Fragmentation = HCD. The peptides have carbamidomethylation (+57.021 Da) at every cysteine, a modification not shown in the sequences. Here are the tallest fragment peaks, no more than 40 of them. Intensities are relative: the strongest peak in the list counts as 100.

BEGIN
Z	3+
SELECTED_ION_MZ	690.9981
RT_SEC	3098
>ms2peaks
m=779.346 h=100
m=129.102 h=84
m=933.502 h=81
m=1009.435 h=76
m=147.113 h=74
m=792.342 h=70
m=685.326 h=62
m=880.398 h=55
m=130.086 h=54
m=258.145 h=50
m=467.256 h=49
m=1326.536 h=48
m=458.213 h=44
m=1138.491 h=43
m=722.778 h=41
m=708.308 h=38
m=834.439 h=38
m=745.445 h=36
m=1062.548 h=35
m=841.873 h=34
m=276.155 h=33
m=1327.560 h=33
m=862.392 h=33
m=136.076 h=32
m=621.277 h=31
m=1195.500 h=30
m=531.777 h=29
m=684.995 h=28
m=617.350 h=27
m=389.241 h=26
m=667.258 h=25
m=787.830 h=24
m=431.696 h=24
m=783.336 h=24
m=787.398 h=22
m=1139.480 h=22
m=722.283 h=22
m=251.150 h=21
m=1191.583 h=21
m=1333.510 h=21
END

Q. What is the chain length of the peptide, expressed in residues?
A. Residue count: 17.

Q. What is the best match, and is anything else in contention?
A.
- RWDYSATEEGMKEVLEK (confident)

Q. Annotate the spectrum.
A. 129.102 = y1-H2O, 130.086 = y1-NH3, 136.076 = imm Y, 147.113 = y1, 258.145 = y2-H2O, 276.155 = y2, 389.241 = y3, 431.696 = b7-H2O 2+, 458.213 = b3, 467.256 = y8 2+, 531.777 = y9 2+, 617.350 = y5, 621.277 = b4, 684.995 = prec-H2O 3+, 685.326 = prec-NH3 3+, 708.308 = b5, 745.445 = y6, 779.346 = b6, 783.336 = b13-H2O 2+, 792.342 = b13 2+, 841.873 = b14 2+, 880.398 = b7, 933.502 = y8, 1009.435 = b8, 1062.548 = y9, 1191.583 = y10, 1195.500 = b10, 1326.536 = b11

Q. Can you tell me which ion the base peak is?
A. At m/z 779.346 the ion is b6, which denotes the first 6 residues (RWDYSA), charge 1+.

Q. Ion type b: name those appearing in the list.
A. b3, b4, b5, b6, b7, b8, b10, b11, b13 and b14.

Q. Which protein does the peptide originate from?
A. Lariat debranching enzyme (DBR1, Q9UK59), residues 314 to 330.